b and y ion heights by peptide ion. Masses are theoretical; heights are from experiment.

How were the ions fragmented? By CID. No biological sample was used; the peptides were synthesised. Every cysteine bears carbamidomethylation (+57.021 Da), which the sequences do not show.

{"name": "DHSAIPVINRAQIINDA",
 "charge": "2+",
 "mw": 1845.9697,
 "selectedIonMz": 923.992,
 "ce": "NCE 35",
 "Mz": [253.093, 319.125, 340.125, 411.162, 417.229, 432.209, 474.251, 524.246, 545.293, 552.301, 564.312, 621.299, 651.849, 662.373, 673.352, 708.391, 718.915, 720.367, 744.389, 754.433, 764.933, 797.949, 821.955, 833.452, 866.479, 879.468, 900.490, 947.495, 1014.533, 1103.596, 1127.617, 1174.633, 1226.685, 1302.691, 1323.738, 1415.775, 1436.822, 1507.859, 1528.859, 1594.891, 1642.902],
 "i": [1, 6, 23, 114, 3, 17, 1, 375, 18, 3, 3, 6, 41, 11, 17, 158, 5, 32, 12, 5, 239, 11, 136, 42, 103, 182, 29, 10, 68, 24, 56, 33, 18, 72, 999, 76, 60, 43, 17, 48, 1],
 "annotation": ["b2", "y3", "b3", "b4", "b8++", "y4", "b9++", "b5", "y5", "b10++", "y10++", "b6", "b12++", "y12++", "y6", "b13++", "y13++", "b7", "y7", "y14++", "b14++", "y15++", "b15++", "b8", "y16++", "b16++", "y8", "b9", "y9", "b10", "y10", "b11", "y11", "b12", "y12", "b13", "y13", "y14", "b14", "y15", "b15"]}

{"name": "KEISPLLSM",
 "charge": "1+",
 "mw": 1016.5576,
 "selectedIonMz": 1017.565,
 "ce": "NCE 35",
 "Mz": [350.174, 371.229, 458.261, 463.258, 555.314, 560.311, 647.343, 668.398, 760.427, 781.482, 868.514, 889.470],
 "i": [22, 65, 131, 11, 25, 461, 170, 258, 31, 999, 605, 23],
 "annotation": ["y3", "b3", "b4", "y4", "b5", "y5", "y6", "b6", "y7", "b7", "b8", "y8"]}

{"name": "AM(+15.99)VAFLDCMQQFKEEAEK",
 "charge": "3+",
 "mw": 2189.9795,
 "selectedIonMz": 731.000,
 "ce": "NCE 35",
 "Mz": [219.080, 276.155, 303.142, 318.148, 347.193, 367.190, 389.185, 440.724, 476.235, 504.753, 536.254, 568.783, 605.278, 634.303, 649.338, 714.318, 733.373, 764.365, 771.832, 793.862, 828.374, 858.383, 880.441, 901.908, 922.904, 924.395, 937.427, 1008.500, 1022.944, 1055.436, 1060.479, 1136.558, 1183.495, 1267.599, 1311.553, 1427.629, 1458.621],
 "i": [37, 5, 4, 77, 7, 2, 45, 9, 5, 19, 39, 17, 14, 23, 61, 118, 1, 19, 132, 8, 285, 12, 18, 689, 11, 7, 999, 16, 15, 6, 7, 3, 4, 1, 2, 2, 2],
 "annotation": ["b2", "y2", "y5++", "b3", "y3", "y6++", "b4", "y7++", "y4", "y8++", "b5", "y9++", "y5", "y10++", "b6", "y11++", "y6", "b7", "y12++", "b13++", "y13++", "b14++", "y7", "y14++", "b15++", "b8", "y15++", "y8", "b17++", "b9", "y17++", "y9", "b10", "y10", "b11", "y11", "b12"]}